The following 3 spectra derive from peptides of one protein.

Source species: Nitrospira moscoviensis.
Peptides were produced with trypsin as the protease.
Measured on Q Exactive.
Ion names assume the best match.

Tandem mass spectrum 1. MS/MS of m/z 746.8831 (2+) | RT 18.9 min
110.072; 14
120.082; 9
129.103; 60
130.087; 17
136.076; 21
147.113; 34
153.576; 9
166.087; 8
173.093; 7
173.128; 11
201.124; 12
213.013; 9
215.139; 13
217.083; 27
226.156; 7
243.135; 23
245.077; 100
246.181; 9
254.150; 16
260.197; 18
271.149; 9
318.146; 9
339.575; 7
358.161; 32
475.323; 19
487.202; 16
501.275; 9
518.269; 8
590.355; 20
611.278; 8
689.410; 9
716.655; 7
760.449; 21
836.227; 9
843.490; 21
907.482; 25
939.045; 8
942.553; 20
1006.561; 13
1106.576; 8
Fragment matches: 129.103 (y1-H2O); 130.087 (y1-NH3); 147.113 (y1); 215.139 (EL-CO internal); 217.083 (a2); 243.135 (EL internal); 245.077 (b2); 260.197 (y2); 318.146 (VM[Oxidation]A internal); 358.161 (b3); 475.323 (y4); 487.202 (b4); 590.355 (y5); 689.410 (y6); 760.449 (y7); 843.490 (y8-CH4SO); 907.482 (y8); 1006.561 (y9)
First choice: DELEVM[Oxidation]AVDSKIK
Estimated probability: 0.99

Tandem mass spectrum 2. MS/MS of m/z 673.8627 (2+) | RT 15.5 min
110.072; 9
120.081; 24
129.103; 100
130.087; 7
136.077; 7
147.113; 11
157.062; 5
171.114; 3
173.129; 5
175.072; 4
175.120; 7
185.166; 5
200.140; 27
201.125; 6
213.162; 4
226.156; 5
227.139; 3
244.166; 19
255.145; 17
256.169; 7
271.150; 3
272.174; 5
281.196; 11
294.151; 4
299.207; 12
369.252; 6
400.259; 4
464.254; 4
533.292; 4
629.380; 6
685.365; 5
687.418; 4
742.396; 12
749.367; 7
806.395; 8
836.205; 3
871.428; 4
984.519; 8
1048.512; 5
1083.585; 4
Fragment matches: 129.103 (y1-H2O); 130.087 (y1-NH3); 147.113 (y1); 200.140 (b2); 281.196 (b3-H2O); 294.151 (y2); 299.207 (b3); 400.259 (y4-CH4SO); 464.254 (y4); 742.396 (y8-CH4SO); 749.367 (y7); 806.395 (y8); 984.519 (y10-CH4SO); 1048.512 (y10); 1083.585 (y11-CH4SO)
First choice: AKVLEGPGMGLM[Oxidation]K
Estimated probability: 0.98

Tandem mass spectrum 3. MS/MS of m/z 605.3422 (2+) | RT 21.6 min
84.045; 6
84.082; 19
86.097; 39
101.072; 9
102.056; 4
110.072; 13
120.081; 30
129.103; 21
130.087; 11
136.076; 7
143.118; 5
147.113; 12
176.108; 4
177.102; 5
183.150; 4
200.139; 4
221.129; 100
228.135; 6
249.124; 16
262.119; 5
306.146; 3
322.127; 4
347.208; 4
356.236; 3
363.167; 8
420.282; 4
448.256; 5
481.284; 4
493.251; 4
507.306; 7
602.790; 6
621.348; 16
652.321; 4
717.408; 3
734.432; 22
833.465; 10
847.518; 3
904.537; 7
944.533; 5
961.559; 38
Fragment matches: 84.082 (imm K-NH3); 86.097 (imm L/I); 120.081 (imm F); 129.103 (y1-H2O); 130.087 (y1-NH3); 147.113 (y1); 200.139 (IN-CO internal); 221.129 (a2); 228.135 (IN internal); 249.124 (b2); 262.119 (FGG internal); 306.146 (b3); 363.167 (b4); 481.284 (y9(2+)); 507.306 (y4); 621.348 (y5); 717.408 (y6-NH3); 734.432 (y6); 847.518 (y7); 904.537 (y8); 944.533 (y9-NH3); 961.559 (y9)
First choice: TFGGIINGFRK
Estimated probability: 0.99

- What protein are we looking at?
  ATP-citrate lyase, beta subunit (aclB, A0A0K2G827).

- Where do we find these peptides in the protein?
  AKVLEGPGMGLMK (2-14), DELEVMAVDSKIK (236-248), TFGGIINGFRK (331-341).

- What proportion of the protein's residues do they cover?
  The peptides cover 37 of the 398 residues, i.e. 9%.